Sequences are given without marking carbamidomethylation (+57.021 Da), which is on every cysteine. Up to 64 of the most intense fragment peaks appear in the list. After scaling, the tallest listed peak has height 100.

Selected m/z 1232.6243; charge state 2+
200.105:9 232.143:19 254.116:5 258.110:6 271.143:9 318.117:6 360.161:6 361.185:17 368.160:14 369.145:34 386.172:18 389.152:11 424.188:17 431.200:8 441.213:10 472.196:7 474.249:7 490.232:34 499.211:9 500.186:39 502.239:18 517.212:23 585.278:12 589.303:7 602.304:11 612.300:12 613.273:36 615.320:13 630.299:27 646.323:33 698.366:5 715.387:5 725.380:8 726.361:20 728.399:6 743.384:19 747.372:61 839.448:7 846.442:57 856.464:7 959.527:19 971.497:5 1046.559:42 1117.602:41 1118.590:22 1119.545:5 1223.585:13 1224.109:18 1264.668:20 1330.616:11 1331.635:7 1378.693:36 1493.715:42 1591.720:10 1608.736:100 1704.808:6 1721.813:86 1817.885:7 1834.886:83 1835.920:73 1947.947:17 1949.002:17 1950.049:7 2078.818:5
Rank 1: QAADMILLDDNFASIVTGVEEGR
Assignment confidence: secure
Elemental formula: C105H170N28O38S
Monoisotopic mass: 2463.1952 Da
Precursor error: +15.8 ppm
Share of listed intensity explained: 52%
Cleavages seen: 19 of 22
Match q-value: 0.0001
Neutral mass: 2463.234 Da
Fragment annotation: 232.143 [y2]; 361.185 [y3]; 490.232 [y4]; 589.303 [y5]; 646.323 [y6]; 747.372 [y7]; 846.442 [y8]; 959.527 [y9]; 1046.559 [y10]; 1117.602 [y11]; 1264.668 [y12]; 200.105 [b2]; 271.143 [b3]; 386.172 [b4]; 517.212 [b5]; 630.299 [b6]; 743.384 [b7]; 856.464 [b8]; 971.497 [b9]; 254.116 [b3-NH3]; 368.160 [b4-H2O]; 369.145 [b4-NH3]; 500.186 [b5-NH3]; 613.273 [b6-NH3]; 725.380 [b7-H2O]; 726.361 [b7-NH3]; 839.448 [b8-NH3]; 1330.616 [b12-NH3]; 602.304 [a6]; 715.387 [a7]; 1224.109 [prec-NH3²⁺]; 258.110 [internal AAD]; 318.117 [internal ADM]; 360.161 [internal DMI]; 389.152 [internal AADM]; 431.200 [internal ADMI]

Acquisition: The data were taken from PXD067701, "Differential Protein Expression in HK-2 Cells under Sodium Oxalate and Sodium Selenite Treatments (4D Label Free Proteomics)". Sampled organism(s): Homo sapiens. Conditions of this sample: strain: HK-2; material: cells; treatment: sodium oxalate. Proteolytic enzyme: trypsin. Recorded with HCD fragmentation (instrument: Q Exactive).